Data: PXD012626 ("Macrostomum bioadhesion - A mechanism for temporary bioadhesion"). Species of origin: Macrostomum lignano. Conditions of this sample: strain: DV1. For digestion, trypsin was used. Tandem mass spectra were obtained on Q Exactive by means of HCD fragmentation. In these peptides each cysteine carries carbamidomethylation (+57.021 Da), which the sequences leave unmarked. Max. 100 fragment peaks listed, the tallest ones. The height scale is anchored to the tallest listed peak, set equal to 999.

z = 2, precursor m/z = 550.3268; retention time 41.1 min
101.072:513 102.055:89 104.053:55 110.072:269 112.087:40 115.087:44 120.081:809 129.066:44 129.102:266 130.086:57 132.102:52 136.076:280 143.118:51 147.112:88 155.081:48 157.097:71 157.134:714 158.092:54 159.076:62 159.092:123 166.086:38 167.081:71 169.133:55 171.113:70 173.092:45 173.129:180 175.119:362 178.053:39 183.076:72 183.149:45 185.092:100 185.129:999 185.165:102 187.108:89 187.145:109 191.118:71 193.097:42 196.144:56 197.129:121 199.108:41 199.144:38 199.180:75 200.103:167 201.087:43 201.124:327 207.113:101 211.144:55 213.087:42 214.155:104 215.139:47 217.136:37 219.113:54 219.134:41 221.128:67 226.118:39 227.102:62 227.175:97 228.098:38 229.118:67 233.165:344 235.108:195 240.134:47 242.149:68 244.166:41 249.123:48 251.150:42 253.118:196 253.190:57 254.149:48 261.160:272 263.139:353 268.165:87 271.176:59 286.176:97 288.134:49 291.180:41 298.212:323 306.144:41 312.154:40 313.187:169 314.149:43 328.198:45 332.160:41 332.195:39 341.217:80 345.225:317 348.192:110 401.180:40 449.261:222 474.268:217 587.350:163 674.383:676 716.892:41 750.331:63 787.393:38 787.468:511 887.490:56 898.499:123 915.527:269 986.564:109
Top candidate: LAQLSLEGLR
Assignment confidence: 99%
Alternative assignments: none
Monoisotopic mass: 1098.6397 Da
Error: -0.6 ppm
Explained intensity: 41%
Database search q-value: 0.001
Order not fixed by the main ion series: G8-L9
Assigned peaks: immonium Q at 101.072, immonium E at 102.055, immonium R-NH3 at 112.087, a2 at 157.134, y1-NH3 at 158.092, y1 at 175.119, b2 at 185.129, y2-NH3 at 271.176, b3 at 313.187, y3-NH3 at 328.198, y3 at 345.225, y8-H2O++ at 449.261, y4 at 474.268, y5 at 587.350, y6 at 674.383, y7 at 787.468, y8-NH3 at 898.499, y8 at 915.527, y9 at 986.564